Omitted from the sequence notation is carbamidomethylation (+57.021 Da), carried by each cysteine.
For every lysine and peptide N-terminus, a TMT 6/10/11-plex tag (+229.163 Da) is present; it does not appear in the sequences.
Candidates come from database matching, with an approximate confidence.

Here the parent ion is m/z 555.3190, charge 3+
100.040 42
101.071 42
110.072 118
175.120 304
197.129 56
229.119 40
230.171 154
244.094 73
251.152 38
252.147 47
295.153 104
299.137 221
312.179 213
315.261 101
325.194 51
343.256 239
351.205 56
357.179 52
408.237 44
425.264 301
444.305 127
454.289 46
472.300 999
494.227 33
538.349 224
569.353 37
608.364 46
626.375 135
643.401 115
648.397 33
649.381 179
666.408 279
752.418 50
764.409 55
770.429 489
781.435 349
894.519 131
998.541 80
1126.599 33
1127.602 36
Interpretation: no reliable match
Precursor neutral mass: 1662.935 Da

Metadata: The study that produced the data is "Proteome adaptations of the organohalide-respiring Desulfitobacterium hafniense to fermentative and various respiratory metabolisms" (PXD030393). Sample organism: Desulfitobacterium hafniense DCB-2. Protein cleavage by trypsin. Tandem mass spectra were obtained on Orbitrap Fusion Lumos by means of HCD fragmentation.